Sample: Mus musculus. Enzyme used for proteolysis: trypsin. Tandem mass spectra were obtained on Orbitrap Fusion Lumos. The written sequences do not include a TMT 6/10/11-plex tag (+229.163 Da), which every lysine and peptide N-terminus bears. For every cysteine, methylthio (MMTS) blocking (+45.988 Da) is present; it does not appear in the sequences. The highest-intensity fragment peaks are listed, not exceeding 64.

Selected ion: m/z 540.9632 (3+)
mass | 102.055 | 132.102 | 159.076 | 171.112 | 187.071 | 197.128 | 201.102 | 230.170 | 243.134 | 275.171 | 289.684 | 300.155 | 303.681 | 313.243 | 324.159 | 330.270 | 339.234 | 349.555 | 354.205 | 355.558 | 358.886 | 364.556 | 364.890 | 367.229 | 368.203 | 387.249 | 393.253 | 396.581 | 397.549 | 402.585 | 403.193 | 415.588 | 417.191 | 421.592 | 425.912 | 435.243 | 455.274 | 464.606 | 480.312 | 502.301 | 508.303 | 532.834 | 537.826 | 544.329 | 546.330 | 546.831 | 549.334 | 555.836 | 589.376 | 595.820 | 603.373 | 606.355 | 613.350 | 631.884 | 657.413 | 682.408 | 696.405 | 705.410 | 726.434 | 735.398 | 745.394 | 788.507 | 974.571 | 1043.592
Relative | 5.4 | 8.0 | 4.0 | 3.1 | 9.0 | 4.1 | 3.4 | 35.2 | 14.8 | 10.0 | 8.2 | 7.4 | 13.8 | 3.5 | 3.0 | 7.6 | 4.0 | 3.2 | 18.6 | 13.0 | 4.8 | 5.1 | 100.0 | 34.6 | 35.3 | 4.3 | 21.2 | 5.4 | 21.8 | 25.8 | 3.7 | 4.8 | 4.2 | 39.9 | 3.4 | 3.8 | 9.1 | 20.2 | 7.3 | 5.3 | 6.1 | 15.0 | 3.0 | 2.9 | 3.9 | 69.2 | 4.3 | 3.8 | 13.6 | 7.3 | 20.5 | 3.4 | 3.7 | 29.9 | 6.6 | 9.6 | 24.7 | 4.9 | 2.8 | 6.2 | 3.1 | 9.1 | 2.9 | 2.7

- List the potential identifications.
  HIS[Phospho]GEKLGEL
Conf.: high, 99%
Other contenders: none close

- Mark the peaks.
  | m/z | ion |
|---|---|
| 132.10 | y1 +L |
| 788.51 | y5 |
| 974.57 | y7 +GE |
| 367.23 | b1 +H |
| 480.31 | b2 +I |
| 324.16 | b3²⁺ +S[Phospho] |
| 417.19 | b5²⁺ +GE |
| 595.82 | b6²⁺ +K |
| 745.39 | b9²⁺ +LGE |
| 243.13 | y2-H2O |
| 300.16 | y3-H2O |
| 1043.59 | y8-H3PO4 |
| 549.33 | b3-H3PO4 |
| 275.17 | b3-H3PO4²⁺ |
| 606.36 | b4-H3PO4 |
| 303.68 | b4-H3PO4²⁺ |
| 735.40 | b5-H3PO4 |
| 368.20 | b5-H3PO4²⁺ |
| 546.83 | b6-H3PO4²⁺ |
| 603.37 | b7-H3PO4²⁺ |
| 631.88 | b8-H3PO4²⁺ |
| 696.41 | b9-H3PO4²⁺ |
| 339.23 | a1 |
| 508.30 | precursor-H3PO4³⁺ |
| 159.08 | int(GE-CO) |
| 171.11 | int(LG) |
| 187.07 | int(GE) |
| 544.33 | int(GEK) |
| 657.41 | int(GEKL) |
| 102.06 | imm E |
| 230.17 | cleaved tag |